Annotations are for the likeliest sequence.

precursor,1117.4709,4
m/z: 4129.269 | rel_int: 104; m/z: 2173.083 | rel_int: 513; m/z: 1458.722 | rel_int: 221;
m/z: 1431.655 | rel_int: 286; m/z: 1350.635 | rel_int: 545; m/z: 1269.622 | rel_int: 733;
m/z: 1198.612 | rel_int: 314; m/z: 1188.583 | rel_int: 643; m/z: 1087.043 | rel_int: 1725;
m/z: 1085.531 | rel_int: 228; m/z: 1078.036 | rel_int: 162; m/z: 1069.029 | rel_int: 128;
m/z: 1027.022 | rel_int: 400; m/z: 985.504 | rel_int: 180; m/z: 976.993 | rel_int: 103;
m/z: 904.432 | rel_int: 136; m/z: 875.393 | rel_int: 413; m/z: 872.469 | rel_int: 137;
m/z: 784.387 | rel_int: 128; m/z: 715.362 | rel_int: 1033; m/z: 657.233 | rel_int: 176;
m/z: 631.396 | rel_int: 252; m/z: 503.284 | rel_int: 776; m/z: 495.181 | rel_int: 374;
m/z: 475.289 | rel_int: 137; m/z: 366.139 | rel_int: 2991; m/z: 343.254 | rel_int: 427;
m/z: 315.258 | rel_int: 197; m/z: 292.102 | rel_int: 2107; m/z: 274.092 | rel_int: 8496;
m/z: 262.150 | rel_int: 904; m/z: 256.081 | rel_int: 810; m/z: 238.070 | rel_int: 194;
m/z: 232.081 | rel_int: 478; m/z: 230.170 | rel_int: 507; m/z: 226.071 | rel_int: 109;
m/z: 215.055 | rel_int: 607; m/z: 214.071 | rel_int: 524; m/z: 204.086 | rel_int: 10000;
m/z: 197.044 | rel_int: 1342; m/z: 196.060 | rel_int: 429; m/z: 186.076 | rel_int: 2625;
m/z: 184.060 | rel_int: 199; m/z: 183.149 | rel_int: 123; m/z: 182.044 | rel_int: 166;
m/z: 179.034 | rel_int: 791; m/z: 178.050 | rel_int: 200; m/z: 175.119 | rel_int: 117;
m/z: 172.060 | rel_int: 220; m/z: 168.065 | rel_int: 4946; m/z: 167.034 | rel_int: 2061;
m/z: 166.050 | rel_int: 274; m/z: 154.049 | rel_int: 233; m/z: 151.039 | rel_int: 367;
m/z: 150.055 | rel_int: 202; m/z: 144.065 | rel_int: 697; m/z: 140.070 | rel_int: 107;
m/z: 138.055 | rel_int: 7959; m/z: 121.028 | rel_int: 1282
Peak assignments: 175.119 [y1]; 262.150 [y2]; 343.254 [b1]; 503.284 [b2]; 715.362 [b4]; 875.393 [b5]; 1085.531 [b7]; 1198.612 [b8]; 315.258 [a1]; 475.289 [a2]; 138.055 [oxonium HexNAc fragment]; 144.065 [oxonium HexNAc fragment]; 168.065 [oxonium HexNAc-2H2O]; 186.076 [oxonium HexNAc-H2O]; 204.086 [oxonium HexNAc]; 274.092 [oxonium NeuAc-H2O]; 292.102 [oxonium NeuAc]; 366.139 [oxonium HexHexNAc]; 657.233 [oxonium HexHexNAcNeuAc]; 985.504 [Y0^2+]; 1087.043 [Y1^2+]; 1188.583 [Y2^2+]; 1350.635 [Y4^2+]; 1431.655 [Y5^2+]; 2173.083 [Y1]; 230.170 [tag ion]
Putative IDs:
1. (+229.16)-LC(+57.02)PDC(+57.02)PLLAPLN(+2495.87)DSR isolated at M+1 - fairly confident
Mods: a TMT 6/10/11-plex tag on the N-terminus, carbamidomethylation on C2, carbamidomethylation on C5 and an N-glycan of composition HexNAc4Hex5NeuAc3 on N12 | Calculated monoisotopic mass: 4464.8643 Da | Matched intensity: 78% | Backbone bonds with an ion: 8 of 14 | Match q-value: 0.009 | Source protein: Alpha-2-HS-glycoprotein (AHSG, P12763) | Position in protein: 145-159 | Neutral mass: 4465.854 Da (M+1 peak)

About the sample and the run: The biological source of the sample is Mus musculus. Experimental condition: material: primary lung fibroblasts; tmt channels: control, hypoosmotic, hyperosmotic, low temperature, high temperature (duplicates) mixed in one run. Protease for the digest: trypsin. The spectra come from Q Exactive, and fragmentation was by HCD.